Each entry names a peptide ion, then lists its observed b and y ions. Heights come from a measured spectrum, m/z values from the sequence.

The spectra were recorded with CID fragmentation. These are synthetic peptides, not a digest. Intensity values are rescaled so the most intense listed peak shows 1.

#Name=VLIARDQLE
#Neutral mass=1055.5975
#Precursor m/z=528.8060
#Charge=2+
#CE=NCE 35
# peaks
844.452 ... 1.00 = y7
422.730 ... 0.53 = y7(2+)
455.279 ... 0.53 = b8(2+)
731.368 ... 0.44 = y6
909.552 ... 0.38 = b8
213.160 ... 0.37 = b2
796.468 ... 0.31 = b7
261.145 ... 0.14 = y2
660.331 ... 0.14 = y5
326.244 ... 0.13 = b3
398.737 ... 0.12 = b7(2+)
553.382 ... 0.09 = b5
479.272 ... 0.07 = y8(2+)
397.281 ... 0.06 = b4
504.230 ... 0.06 = y4
668.409 ... 0.04 = b6
389.203 ... 0.03 = y3
957.536 ... 0.03 = y8
$$$$

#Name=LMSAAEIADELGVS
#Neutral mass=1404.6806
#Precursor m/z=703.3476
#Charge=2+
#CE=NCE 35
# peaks
690.330 ... 1.00 = y7
1201.577 ... 0.69 = b12
716.365 ... 0.49 = b7
803.415 ... 0.44 = y8
603.281 ... 0.42 = b6
619.293 ... 0.38 = y6
787.402 ... 0.33 = b8
1144.555 ... 0.25 = b11
1031.471 ... 0.15 = b10
932.457 ... 0.09 = y9
375.224 ... 0.07 = y4
474.238 ... 0.07 = b5
245.132 ... 0.05 = b2
504.266 ... 0.05 = y5
902.429 ... 0.05 = b9
1003.494 ... 0.05 = y10
332.164 ... 0.04 = b3
1074.531 ... 0.04 = y11
262.140 ... 0.02 = y3
403.201 ... 0.02 = b4
$$$$

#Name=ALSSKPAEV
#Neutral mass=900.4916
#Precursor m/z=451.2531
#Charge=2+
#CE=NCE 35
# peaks
717.378 ... 1.00 = y7
185.128 ... 0.29 = b2
784.420 ... 0.22 = b8
392.714 ... 0.13 = b8(2+)
415.219 ... 0.13 = y4
630.346 ... 0.09 = y6
487.287 ... 0.07 = b5
272.160 ... 0.05 = b3
359.193 ... 0.05 = b4
543.314 ... 0.04 = y5
655.377 ... 0.02 = b7
$$$$

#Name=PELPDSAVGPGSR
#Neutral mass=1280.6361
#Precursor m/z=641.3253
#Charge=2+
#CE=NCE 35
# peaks
942.464 ... 1.00 = y10
528.278 ... 0.28 = y11(2+)
340.187 ... 0.27 = b3
227.103 ... 0.21 = b2
473.247 ... 0.21 = y5
1055.548 ... 0.19 = y11
730.384 ... 0.14 = y8
809.404 ... 0.11 = b8
572.315 ... 0.09 = y6
552.266 ... 0.08 = b5
845.411 ... 0.07 = y9
471.736 ... 0.06 = y10(2+)
416.225 ... 0.05 = y4
710.336 ... 0.04 = b7
866.425 ... 0.04 = b9
592.799 ... 0.02 = y12(2+)
1184.591 ... 0.02 = y12
$$$$